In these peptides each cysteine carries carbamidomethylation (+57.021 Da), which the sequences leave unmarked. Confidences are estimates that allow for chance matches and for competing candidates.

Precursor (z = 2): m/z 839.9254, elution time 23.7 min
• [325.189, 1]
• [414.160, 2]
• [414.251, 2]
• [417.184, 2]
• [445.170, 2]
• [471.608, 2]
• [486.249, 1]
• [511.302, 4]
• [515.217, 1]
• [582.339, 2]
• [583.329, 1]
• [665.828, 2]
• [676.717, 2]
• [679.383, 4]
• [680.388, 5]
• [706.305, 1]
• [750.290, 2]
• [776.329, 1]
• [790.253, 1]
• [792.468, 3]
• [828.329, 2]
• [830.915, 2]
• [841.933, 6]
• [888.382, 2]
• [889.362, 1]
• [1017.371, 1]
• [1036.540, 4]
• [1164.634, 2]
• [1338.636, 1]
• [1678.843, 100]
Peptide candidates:
* AENEAKEDIPAPAPAR: 90%
Modified residues: none
Molecular formula: C71H115N21O26
Error: +2.4 ppm
Share of listed intensity explained: 76%
Bonds covered: 7 of 15
Species: Flavobacterium johnsoniae
Observed mass: 1677.836 Da
Peaks accounted for: 414.25 y4, 511.30 y5, 582.34 y6, 679.38 y7, 792.47 y8, 1036.54 y10, 1164.63 y11, 515.22 b5, 830.92 precursor-H2O²⁺, 1678.84 precursor

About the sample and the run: The origin of the sample is Flavobacterium johnsoniae. Recorded for this sample: medium: CYE medium. Protease used: trypsin. Acquisition instrument: timsTOF Pro.